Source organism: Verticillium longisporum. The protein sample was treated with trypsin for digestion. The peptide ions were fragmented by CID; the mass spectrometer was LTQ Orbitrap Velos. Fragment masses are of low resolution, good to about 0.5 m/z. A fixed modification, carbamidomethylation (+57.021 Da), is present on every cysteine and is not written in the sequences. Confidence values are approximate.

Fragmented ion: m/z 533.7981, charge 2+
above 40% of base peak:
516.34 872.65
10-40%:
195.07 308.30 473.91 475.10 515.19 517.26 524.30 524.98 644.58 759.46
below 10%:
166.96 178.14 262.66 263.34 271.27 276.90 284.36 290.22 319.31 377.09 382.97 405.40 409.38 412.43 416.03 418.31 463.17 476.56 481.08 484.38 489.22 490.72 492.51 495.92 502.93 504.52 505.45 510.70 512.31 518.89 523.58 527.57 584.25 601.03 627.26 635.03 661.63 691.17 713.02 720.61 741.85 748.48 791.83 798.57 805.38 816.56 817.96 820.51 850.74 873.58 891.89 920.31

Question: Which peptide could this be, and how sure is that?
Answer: GHLDVLIGDK, 0.99

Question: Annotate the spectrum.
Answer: 195.07 b2; 290.22 b3-H2O; 308.30 b3; 319.31 y3; 405.40 b4-H2O; 524.98 prec-H2O++; 644.58 y6; 748.48 b7; 759.46 y7; 872.65 y8; 873.58 y8 isotope; 920.31 b9

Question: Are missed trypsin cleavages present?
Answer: No, none.